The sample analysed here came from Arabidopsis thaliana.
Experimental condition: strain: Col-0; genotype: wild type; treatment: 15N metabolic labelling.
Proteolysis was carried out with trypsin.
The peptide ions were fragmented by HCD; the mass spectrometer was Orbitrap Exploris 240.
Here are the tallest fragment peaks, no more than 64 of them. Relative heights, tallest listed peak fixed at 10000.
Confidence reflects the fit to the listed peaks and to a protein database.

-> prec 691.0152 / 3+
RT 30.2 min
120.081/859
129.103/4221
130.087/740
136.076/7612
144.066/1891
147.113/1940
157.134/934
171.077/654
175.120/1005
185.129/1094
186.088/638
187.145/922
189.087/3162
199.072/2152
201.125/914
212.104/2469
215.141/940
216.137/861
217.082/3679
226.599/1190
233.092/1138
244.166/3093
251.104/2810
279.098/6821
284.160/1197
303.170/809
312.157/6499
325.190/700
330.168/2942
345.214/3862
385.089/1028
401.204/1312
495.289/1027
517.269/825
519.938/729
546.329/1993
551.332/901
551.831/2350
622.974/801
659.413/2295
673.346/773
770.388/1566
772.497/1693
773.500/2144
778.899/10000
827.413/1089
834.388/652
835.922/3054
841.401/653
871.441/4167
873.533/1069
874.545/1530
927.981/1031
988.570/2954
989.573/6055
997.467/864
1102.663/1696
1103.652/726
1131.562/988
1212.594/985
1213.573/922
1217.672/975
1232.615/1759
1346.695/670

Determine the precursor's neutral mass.
The calculation (m/z − 1.00728) × 3 returns 2070.024 Da.

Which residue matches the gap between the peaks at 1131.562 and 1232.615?
Spacing 101.053 -> threonine (T), residue mass 101.048.

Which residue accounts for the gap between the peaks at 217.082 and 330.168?
A residue mass of 113.084, that of leucine or isoleucine (L/I), matches the observed gap of 113.086.

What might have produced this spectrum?
1. DTIANPNLTNC[Carbamidomethyl]ENRIPTK (99%)

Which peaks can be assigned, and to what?
147.11  y1
345.21  y3
1131.56  y9
1232.62  y10
673.35  y11++
778.90  y13++
835.92  y14++
871.44  y15++
927.98  y16++
217.08  b2
330.17  b3
401.20  b4
129.10  y1-H2O
130.09  y1-NH3
770.39  y13-NH3++
827.41  y14-NH3++
199.07  b2-H2O
312.16  b3-H2O
189.09  a2
325.19  int(PNL)

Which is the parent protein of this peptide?
Peptidyl-prolyl cis-trans isomerase CYP26-2, chloroplastic (CYP26-2, F4HTT6), residues 75 to 92 (other genes whose proteins hold it: 2).